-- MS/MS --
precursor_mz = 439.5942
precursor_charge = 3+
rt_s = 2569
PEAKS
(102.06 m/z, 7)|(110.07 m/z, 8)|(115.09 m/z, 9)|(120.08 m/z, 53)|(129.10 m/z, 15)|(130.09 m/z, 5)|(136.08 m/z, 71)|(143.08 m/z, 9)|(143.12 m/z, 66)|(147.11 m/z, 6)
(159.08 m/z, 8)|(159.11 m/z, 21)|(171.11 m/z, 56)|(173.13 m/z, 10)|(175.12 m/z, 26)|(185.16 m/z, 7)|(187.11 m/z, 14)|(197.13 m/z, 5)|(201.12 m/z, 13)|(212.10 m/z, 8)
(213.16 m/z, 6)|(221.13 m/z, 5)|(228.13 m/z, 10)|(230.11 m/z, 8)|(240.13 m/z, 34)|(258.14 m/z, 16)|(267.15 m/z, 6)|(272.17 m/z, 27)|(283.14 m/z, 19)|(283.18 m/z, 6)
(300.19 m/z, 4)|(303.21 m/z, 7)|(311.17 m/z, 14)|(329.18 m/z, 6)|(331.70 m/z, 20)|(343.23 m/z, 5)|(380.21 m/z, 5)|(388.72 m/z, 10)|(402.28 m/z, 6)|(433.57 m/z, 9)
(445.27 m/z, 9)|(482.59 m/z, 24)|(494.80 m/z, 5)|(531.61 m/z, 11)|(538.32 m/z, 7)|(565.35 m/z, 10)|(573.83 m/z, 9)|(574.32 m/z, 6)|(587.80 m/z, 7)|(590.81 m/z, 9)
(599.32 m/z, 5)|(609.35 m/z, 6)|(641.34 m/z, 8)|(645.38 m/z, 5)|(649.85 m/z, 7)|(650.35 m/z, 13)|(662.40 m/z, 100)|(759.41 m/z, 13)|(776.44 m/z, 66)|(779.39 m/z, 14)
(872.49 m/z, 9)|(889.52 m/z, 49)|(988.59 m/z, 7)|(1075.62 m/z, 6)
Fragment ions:
- 115.09: int. AA-CO
- 136.08: imm(Y)
- 143.08: int. AA
- 143.12: a2
- 159.08: int. AS
- 159.11: int. SV-CO
- 171.11: b2
- 175.12: y1
- 185.16: int. VL-CO
- 187.11: int. SV
- 212.10: int. NP
- 213.16: int. VL
- 228.13: int. LN
- 230.11: int. AAS
- 240.13: int. ASV-H2O
- 258.14: int. ASV
- 283.18: y4^2
- 300.19: int. SVL
- 303.21: y2
- 311.17: b4-H2O
- 329.18: b4
- 331.70: y5^2
- 380.21: y6-NH3^2
- 388.72: y6^2
- 402.28: y3
- 445.27: y7^2
- 494.80: y8^2
- 538.32: y9^2
- 565.35: y4
- 573.83: y10^2
- 609.35: y11^2
- 645.38: y5-NH3
- 662.40: y5
- 759.41: y6-NH3
- 776.44: y6
- 872.49: y7-NH3
- 889.52: y7
- 988.59: y8
- 1075.62: y9
Candidates:
  VAASVLNPYVKR, probability 99%
Mods: none | Chemical formula: C60H101N17O16 | Cleavages seen: 11 of 11 | Source protein: ATP synthase peripheral stalk subunit OSCP, mitochondrial (ATP5PO, P48047) | Species: Homo sapiens | Residues whose order the peaks leave open: none

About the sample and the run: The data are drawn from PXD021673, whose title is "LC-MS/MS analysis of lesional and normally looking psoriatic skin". The sample analysed here came from Homo sapiens. Conditions of this sample: material: healthy skin; clinical group: healthy volunteer. Protein cleavage by trypsin. The peptide ions were fragmented by HCD; the mass spectrometer was Q Exactive.